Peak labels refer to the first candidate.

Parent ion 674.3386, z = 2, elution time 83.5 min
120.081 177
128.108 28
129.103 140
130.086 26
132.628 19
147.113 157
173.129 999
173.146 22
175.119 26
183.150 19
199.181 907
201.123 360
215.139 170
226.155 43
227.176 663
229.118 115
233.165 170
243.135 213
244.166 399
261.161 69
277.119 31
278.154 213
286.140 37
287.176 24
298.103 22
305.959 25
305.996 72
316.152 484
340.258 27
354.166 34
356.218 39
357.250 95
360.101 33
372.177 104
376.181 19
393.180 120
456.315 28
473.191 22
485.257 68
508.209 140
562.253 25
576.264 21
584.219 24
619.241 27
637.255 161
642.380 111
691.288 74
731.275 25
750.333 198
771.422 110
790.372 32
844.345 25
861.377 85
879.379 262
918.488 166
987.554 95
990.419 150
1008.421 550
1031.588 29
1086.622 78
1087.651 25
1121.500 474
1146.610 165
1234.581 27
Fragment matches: 199.181: a(2), 227.176: b(2), 1008.421: y(8), 1121.500: y(9), 879.379: y(7), 243.135: internal IE, 278.154: y(2), 750.333: y(6), 215.139: internal IE-CO, 637.255: y(5), 147.113: y(1), 990.419: y(8)-H2O, 508.209: y(4), 129.103: y(1)-H2O, 393.180: y(3), 372.177: internal IEE, 861.377: y(7)-H2O, 356.218: internal LIE, 354.166: internal IEE-H2O, 360.101: internal EDN[+0.9840], 340.258: b(3), 1234.581: y(10), 619.241: y(5)-H2O, 130.086: y(1)-NH3, 473.191: internal LEDN[+0.9840]
Assignment: LLIEELEDN[+0.9840]MK
Match confidence: high
Mods: deamidation on N9
Elemental formula: C58H98N12O22S
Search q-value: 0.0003
Neutral mass: 1346.663 Da
Order not shown by the fragments: none

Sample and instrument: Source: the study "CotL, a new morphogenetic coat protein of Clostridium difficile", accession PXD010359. The sample was obtained from Clostridioides difficile 630. The sample: strain: 630; material: spores; extract: total spore proteins, urea 8 M. The proteins underwent trypsin digestion. Fragmentation was carried out by HCD, with Q Exactive HF as the instrument.